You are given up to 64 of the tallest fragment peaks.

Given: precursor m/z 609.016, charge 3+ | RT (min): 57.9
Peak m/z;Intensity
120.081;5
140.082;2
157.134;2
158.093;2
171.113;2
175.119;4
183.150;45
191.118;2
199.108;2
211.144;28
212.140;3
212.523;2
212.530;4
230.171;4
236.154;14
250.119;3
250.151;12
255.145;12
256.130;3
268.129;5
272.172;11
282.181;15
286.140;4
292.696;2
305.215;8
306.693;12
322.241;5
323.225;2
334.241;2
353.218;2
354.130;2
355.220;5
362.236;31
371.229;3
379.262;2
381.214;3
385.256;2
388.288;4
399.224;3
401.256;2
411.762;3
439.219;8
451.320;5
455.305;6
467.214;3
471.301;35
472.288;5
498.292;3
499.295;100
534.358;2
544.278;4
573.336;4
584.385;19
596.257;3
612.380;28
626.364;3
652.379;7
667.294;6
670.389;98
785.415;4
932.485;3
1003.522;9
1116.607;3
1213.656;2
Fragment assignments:
m/z 120.081: imm. F
m/z 158.093: y1-NH3
m/z 171.113: int PT-CO
m/z 175.119: y1
m/z 183.150: int IP-CO
m/z 199.108: int PT
m/z 211.144: int IP
m/z 250.151: b2++
m/z 255.145: y2-NH3
m/z 268.129: int PTS-H2O
m/z 272.172: y2
m/z 282.181: int PLA
m/z 286.140: int PTS
m/z 305.215: tag ion
m/z 306.693: b3++
m/z 334.241: a1
m/z 355.220: b4++
m/z 362.236: b1
m/z 385.256: y3
m/z 399.224: int PTSI
m/z 411.762: b5++
m/z 471.301: a2
m/z 472.288: y4
m/z 499.295: b2
m/z 544.278: int PLAFD
m/z 573.336: y5
m/z 584.385: a3
m/z 612.380: b3
m/z 652.379: y6-H2O
m/z 670.389: y6
m/z 785.415: y7
m/z 932.485: y8
m/z 1003.522: y9
m/z 1116.607: y10
m/z 1213.656: y11
Match: [TMTpro]-GHIPLAFDPTSIPR
ID confidence: confident
Calculated mass: 1824.0219 Da; Explained intensity: 83%; Source protein: Nuclear receptor co-repressor 2 (Ncor2, A0A0G2JU91); Residues: 1636-1649; Organism: Rattus norvegicus

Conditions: The origin of the sample is Rattus norvegicus. Brain proteomes of two parental rat strains and 29 HXB/BXH recombinant inbred strains were profiled by TMT-based proteomics to map genetic regulation of protein expression. Runs are fractions of pooled TMT-labelled samples, so individual strains are mixed within each run. The sample: material: whole brain. enzyme=trypsin. Spectra from Orbitrap Fusion, fragmentation method HCD.